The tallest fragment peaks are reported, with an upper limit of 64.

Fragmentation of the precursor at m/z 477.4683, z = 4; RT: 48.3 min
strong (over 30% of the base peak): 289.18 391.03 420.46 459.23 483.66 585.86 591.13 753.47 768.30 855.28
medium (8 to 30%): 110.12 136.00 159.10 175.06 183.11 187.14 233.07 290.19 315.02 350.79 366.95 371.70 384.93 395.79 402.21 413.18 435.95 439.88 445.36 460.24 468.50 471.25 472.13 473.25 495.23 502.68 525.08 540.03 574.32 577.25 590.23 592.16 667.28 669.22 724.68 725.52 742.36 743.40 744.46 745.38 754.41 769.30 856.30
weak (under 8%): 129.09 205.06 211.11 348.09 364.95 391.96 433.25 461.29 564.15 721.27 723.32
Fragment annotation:
- b13++, 753.47
- y3, 289.18
- b10+++, 391.03
- y9++ or b12+++, 483.66
- b7-NH3, 768.30
- y5, 459.23
- b10++, 585.86
- b5, 591.13
- b12++, 724.68
- b13-H2O++, 744.46
- prec-H2O++++, 473.25
- y11++, 590.23
- y6, 574.32
- y5 isotope, 460.24
- y4, 402.21
- immonium H, 110.12
- b7-NH3 isotope, 769.30
- b11++, 667.28
- b8++, 471.25
- immonium Y, 136.00
- y1, 175.06
- b5 isotope, 592.16
- b6++, 364.95
Rank 1: GRFDDHGRNDYDGIGGR
Certainty: 99%
Elemental formula: C78H115N29O28
Precursor mass error: -1.3 ppm
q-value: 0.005
Protein: ATP-dependent RNA helicase DDX3Y (Ddx3y, Q62095)
Location: 94-110
Taxon: Mus musculus
Order not fixed by the main ion series: G1-D5, G7-R8, N9-D10

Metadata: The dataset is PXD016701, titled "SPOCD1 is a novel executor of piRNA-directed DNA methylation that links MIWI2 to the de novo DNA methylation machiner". The specimen is from Mus musculus. Experimental condition: material: foetal testis; time: embryonic day 16.5; genotype: Spocd1 HA-tagged (Spocd1HA/+); treatment: benzonase; extract: anti-HA immunoprecipitation. The digest was prepared with trypsin. Peptides were fragmented with HCD and the spectra were recorded on Orbitrap Fusion Lumos. The fragment scans are low resolution (about ±0.5 m/z).